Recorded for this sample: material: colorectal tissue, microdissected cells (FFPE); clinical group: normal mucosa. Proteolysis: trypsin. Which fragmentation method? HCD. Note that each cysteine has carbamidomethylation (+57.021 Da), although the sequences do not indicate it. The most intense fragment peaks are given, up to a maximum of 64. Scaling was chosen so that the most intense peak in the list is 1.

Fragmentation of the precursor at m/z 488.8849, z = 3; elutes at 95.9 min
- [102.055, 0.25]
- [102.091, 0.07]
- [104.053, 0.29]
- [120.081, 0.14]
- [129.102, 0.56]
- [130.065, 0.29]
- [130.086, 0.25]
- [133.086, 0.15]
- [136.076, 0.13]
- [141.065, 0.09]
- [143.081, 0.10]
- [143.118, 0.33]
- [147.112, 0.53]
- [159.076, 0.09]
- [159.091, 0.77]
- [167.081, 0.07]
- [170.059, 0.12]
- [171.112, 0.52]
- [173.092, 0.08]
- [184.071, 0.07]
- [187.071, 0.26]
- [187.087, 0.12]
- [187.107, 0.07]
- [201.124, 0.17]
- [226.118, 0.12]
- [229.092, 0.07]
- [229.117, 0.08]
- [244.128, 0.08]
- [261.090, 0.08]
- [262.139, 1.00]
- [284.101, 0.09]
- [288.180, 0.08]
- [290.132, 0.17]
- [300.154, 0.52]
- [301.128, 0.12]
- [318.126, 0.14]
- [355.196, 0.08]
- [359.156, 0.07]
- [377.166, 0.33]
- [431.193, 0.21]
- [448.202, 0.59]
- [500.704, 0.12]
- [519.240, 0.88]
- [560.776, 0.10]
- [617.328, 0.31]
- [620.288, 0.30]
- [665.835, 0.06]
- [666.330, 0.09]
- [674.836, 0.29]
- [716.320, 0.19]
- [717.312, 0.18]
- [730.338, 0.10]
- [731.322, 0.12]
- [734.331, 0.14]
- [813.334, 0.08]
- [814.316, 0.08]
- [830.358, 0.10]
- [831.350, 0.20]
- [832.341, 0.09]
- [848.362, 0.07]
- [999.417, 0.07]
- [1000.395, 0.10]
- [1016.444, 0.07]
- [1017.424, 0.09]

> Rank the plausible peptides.
- LGEMWNNTAADDK (confident)

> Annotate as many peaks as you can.
262.139 y2, 519.240 y5, 159.091 immonium W, 448.202 y4, 129.102 y1-H2O, 147.112 y1, 300.154 b3, 171.112 b2, 377.166 y3, 143.118 a2, 620.288 y6, 104.053 immonium M, 187.071 GE internal, 130.086 y1-NH3, 102.055 immonium E, 431.193 b4, 831.350 y8-NH3, 716.320 y7-H2O, 290.132 MW-CO internal, 734.331 y7, 318.126 MW internal, 731.322 b6, 301.128 WN internal, 143.081 AA internal, 830.358 y8-H2O, 1017.424 y9-NH3, 159.076 GE-CO internal, 244.128 y2-H2O, 261.090 EM internal, 173.092 TA internal, 229.092 NN internal, 1016.444 y9-H2O, 359.156 y3-H2O

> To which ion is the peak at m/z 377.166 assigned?
At m/z 377.166 the ion is y3, which denotes the last 3 residues (DDK), charge 1+.

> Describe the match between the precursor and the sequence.
Error -1.5 ppm vs. calculated m/z 488.8856.